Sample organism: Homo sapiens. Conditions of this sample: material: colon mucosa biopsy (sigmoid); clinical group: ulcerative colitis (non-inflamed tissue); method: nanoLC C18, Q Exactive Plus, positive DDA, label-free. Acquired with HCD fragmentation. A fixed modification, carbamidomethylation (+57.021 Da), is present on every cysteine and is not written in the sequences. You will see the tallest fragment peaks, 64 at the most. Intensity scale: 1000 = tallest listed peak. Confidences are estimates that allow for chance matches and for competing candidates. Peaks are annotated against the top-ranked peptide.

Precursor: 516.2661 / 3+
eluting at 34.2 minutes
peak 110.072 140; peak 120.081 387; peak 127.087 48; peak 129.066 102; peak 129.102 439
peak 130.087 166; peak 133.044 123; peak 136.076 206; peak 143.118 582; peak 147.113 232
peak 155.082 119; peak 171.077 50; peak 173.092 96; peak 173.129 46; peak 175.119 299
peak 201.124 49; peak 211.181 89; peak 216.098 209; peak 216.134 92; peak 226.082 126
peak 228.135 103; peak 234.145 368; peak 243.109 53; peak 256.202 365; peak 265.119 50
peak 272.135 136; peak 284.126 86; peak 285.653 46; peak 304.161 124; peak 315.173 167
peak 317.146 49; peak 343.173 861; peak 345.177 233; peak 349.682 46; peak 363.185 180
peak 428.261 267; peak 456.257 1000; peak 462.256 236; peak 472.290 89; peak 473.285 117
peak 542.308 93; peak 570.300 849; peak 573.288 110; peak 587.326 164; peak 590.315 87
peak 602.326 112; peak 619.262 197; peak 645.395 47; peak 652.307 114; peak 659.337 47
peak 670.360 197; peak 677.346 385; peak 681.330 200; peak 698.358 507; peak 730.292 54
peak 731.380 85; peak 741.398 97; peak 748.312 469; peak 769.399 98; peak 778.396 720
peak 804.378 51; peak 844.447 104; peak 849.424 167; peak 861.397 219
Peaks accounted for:
* 147.11 = y1 +K
* 234.15 = y2 +S
* 363.19 = y3 +E
* 462.26 = y4 +V
* 590.32 = y5 +Q
* 677.35 = y6 +S
* 778.40 = y7 +T
* 849.42 = y8 +A
* 272.14 = b2 +RD
* 343.17 = b3 +A
* 456.26 = b4 +L
* 570.30 = b5 +N
* 285.65 = b5 2+
* 698.36 = b6 +Q
* 349.68 = b6 2+
* 769.40 = b7 +A
* 129.10 = y1-H2O
* 130.09 = y1-NH3
* 216.13 = y2-H2O
* 345.18 = y3-H2O
* 173.09 = y3-H2O 2+
* 573.29 = y5-NH3
* 659.34 = y6-H2O
* 681.33 = b6-NH3
* 428.26 = a4
* 542.31 = a5
* 670.36 = a6
* 741.40 = a7
* 216.10 = SQ internal
* 228.14 = LN internal
* 243.11 = NQ internal
* 317.15 = TSQ internal
Likeliest peptide: RDALNQATSQVESK, 0.99
Mods: none; Elemental formula: C62H107N21O25; Mass error: +1.1 ppm; Intensity explained: 63%; Bond coverage: 12 of 13; From protein: Ribosome-binding protein 1 (RRBP1, Q9P2E9); Location: 806-819; Precursor neutral mass: 1545.776 Da; Residues whose order the peaks leave open: R1-D2